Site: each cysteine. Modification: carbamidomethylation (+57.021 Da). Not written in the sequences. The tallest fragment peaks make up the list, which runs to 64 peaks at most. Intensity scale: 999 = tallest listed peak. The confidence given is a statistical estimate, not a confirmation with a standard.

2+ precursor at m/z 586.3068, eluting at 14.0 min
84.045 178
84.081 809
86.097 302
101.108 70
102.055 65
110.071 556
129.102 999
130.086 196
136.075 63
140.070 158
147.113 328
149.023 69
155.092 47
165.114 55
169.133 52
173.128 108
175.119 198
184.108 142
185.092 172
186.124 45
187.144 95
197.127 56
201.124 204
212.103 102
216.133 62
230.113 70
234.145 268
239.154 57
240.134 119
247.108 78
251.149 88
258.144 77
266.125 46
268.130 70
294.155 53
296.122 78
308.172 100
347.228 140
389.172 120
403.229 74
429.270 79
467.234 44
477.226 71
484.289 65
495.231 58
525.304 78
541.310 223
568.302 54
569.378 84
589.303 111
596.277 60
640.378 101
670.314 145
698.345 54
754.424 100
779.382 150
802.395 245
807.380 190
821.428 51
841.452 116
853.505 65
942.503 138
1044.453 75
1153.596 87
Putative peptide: QTTSNVGHLSK (0.99)
Modified residues: none; Formula: C48H82N16O18; Theoretical neutral mass: 1170.5993 Da; Bond coverage: 9 of 10; From protein: 26S proteasome non-ATPase regulatory subunit 14 (SmPOH, O16154)
Peak identities:
84.045 178 Q-NH3 immonium
84.081 809 K-NH3 immonium
86.097 302 L/I immonium
101.108 70 K immonium
102.055 65 unknown
110.071 556 H immonium
129.102 999 y1-H2O
130.086 196 y1-NH3
136.075 63 unknown
140.070 158 unknown
147.113 328 y1
149.023 69 unknown
155.092 47 unknown
165.114 55 unknown
169.133 52 unknown
173.128 108 unknown
175.119 198 unknown
184.108 142 unknown
185.092 172 unknown
186.124 45 unknown
187.144 95 unknown
197.127 56 unknown
201.124 204 unknown
212.103 102 b2-H2O
216.133 62 y2-H2O
230.113 70 b2
234.145 268 y2
239.154 57 unknown
240.134 119 unknown
247.108 78 unknown
251.149 88 unknown
258.144 77 unknown
266.125 46 unknown
268.130 70 unknown
294.155 53 int VGH
296.122 78 unknown
308.172 100 int GHL
347.228 140 y3
389.172 120 unknown
403.229 74 unknown
429.270 79 unknown
467.234 44 unknown
477.226 71 unknown
484.289 65 y4
495.231 58 unknown
525.304 78 unknown
541.310 223 y5
568.302 54 unknown
569.378 84 unknown
589.303 111 unknown
596.277 60 unknown
640.378 101 y6
670.314 145 b7-H2O
698.345 54 unknown
754.424 100 y7
779.382 150 unknown
802.395 245 unknown
807.380 190 b8-H2O
821.428 51 unknown
841.452 116 y8
853.505 65 unknown
942.503 138 y9
1044.453 75 unknown
1153.596 87 unknown

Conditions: The material is from Schistosoma mansoni. Sample conditions: material: male head; time: adult, 45 days after mouse infection; sex: male. The peptides come from proteins digested with trypsin.